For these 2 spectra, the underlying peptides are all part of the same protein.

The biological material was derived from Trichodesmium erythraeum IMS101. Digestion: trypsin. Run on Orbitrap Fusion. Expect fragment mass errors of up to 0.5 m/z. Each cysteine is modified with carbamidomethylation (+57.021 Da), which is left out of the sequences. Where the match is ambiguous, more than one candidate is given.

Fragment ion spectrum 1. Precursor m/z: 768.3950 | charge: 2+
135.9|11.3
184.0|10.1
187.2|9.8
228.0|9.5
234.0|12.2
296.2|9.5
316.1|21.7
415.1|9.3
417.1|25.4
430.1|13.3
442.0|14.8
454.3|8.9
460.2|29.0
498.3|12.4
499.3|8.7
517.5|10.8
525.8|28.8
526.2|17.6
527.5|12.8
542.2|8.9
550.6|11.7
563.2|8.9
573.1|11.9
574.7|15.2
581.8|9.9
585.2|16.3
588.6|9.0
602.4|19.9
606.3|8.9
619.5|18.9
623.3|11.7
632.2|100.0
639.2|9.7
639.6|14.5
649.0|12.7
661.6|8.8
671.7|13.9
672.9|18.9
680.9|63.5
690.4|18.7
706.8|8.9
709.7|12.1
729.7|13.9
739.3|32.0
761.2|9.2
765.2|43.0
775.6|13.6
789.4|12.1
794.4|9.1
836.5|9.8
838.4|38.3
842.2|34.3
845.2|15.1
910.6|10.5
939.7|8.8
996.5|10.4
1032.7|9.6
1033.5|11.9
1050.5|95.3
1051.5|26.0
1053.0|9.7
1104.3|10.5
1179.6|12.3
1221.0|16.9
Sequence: VAGEEPTIHNAIER [99%]
Annotated peaks:
m/z 228.0: b3
m/z 417.1: y3
m/z 525.8: y9++
m/z 585.2: y5-NH3
m/z 602.4: y5
m/z 739.3: y6
m/z 1033.5: y9-NH3
m/z 1050.5: y9
m/z 1051.5: y9 iso1
m/z 1179.6: y10

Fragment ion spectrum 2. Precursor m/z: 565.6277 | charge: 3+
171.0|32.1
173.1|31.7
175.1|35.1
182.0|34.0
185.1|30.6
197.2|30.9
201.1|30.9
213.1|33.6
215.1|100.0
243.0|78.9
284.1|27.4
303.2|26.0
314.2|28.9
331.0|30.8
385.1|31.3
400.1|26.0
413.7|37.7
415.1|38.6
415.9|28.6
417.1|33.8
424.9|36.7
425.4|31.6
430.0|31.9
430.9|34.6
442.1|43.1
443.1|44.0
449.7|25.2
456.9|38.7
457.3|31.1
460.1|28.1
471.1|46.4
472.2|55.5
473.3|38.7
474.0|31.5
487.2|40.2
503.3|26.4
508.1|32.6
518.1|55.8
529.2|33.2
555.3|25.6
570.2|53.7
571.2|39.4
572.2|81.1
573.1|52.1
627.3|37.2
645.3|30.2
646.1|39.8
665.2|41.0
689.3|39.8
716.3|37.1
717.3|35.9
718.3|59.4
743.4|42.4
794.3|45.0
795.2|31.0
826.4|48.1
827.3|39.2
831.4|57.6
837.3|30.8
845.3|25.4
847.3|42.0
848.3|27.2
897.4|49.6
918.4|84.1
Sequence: IEAEIEIAHADAEKR [99%]
Annotated peaks:
m/z 175.1: y1
m/z 215.1: a2
m/z 303.2: y2
m/z 314.2: b3
m/z 400.1: b7++
m/z 413.7: y7++
m/z 443.1: b4
m/z 503.3: y4
m/z 570.2: y10++
m/z 627.3: y11++
m/z 689.3: y6
m/z 826.4: y7
m/z 897.4: y8

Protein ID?
Band 7 protein (Tery_0313, Q119N5).

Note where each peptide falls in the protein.
VAGEEPTIHNAIER (105-118), IEAEIEIAHADAEKR (234-248).

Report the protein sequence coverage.
Together they cover 29 out of 423 residues (7%).